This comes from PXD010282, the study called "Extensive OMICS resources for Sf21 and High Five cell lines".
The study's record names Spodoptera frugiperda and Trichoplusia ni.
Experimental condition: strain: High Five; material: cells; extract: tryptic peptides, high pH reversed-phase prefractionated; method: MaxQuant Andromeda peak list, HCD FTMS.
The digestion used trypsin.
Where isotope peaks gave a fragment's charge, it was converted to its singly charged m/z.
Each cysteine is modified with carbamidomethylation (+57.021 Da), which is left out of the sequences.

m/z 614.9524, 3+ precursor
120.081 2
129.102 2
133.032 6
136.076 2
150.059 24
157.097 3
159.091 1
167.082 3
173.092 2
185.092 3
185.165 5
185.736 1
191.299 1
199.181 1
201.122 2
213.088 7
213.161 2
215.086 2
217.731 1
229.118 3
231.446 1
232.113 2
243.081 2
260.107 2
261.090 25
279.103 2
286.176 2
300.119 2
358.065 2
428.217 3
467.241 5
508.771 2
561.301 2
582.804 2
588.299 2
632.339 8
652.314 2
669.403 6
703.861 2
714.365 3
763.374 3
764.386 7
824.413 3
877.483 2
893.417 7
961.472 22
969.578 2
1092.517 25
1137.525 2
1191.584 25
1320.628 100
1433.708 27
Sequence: SPDKPADLHMVEIMEM
Match confidence: very strong
Modifications: none
Calculated mass: 1841.8362 Da
Error: -0.4 ppm
Backbone bonds with an ion: 11 of 15
Neutral mass: 1841.835 Da
Residues the ladder does not order: S1-P2, P5-L8
Fragment ions:
- 1320.628: b12
- 1433.708: b13
- 261.090: y2-H2O
- 1191.584: b11
- 1092.517: b10
- 150.059: y1
- 961.472: b9
- 213.088: int(PD)
- 428.217: b4
- 167.082: b2-H2O
- 229.118: int(DL)
- 157.097: a2
- 824.413: b8
- 185.092: b2
- 201.122: int(DL-CO)
- 300.119: b3
- 279.103: y2